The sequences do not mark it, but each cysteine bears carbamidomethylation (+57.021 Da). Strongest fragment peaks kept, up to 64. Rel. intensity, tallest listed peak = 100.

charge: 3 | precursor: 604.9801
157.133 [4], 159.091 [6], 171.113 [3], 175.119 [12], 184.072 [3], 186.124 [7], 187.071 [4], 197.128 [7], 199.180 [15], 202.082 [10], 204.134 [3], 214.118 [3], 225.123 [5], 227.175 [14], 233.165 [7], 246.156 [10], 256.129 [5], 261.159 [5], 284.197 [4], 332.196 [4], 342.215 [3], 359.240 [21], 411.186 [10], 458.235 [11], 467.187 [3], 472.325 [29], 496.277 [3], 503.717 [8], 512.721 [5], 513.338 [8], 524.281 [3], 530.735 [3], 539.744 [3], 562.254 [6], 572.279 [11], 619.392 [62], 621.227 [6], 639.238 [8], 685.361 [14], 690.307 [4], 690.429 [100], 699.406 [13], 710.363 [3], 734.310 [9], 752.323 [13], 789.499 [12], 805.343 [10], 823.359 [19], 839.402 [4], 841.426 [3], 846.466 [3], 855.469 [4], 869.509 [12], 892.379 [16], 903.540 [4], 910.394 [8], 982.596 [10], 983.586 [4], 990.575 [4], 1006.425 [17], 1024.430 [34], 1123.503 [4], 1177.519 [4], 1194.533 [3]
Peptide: EEAHGDLASNVAFLLAR (high, 99%)
Molecular formula: C79H125N23O26
Calculated monoisotopic mass: 1811.9166 Da
Matched intensity: 71%
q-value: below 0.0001
Protein match: Arginine--tRNA ligase (argS, O67068)
Residues: 31-47
Neutral mass: 1811.918 Da
Residues whose order the peaks leave open: E1-H4, G5-D6
Peak labels:
int(VA)	171.113
y1	175.119
int(SN-H2O)	184.072
int(NV-CO)	186.124
int(SN)	202.082
int(NV)	214.118
int(FL-CO)	233.165
y2	246.156
int(FL)	261.159
int(AFL)	332.196
y3-NH3	342.215
y3	359.240
b4	467.187
y4	472.325
b10-H2O++	503.717
b10++	512.721
b11++	562.254
y5	619.392
b6-H2O	621.227
b6	639.238
y6	690.429
b7-H2O	734.310
b7	752.323
y7	789.499
b8-H2O	805.343
b8	823.359
b9-H2O	892.379
y8	903.540
b9	910.394
y9	990.575
b10-H2O	1006.425
b10	1024.430
b11	1123.503
b12-NH3	1177.519
b12	1194.533
Probable second peptide in the scan: LLLGIGEPLVGK/2 at m/z 604.88, with y2 204.134, b2 227.175, y5 513.338, y7 699.406, y9 869.509, y10 982.596

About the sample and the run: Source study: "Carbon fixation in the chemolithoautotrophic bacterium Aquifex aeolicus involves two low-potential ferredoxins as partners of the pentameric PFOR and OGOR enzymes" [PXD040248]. Material from Aquifex aeolicus was analysed. The proteins were cleaved with trypsin. Spectra were recorded on Q Exactive using HCD fragmentation.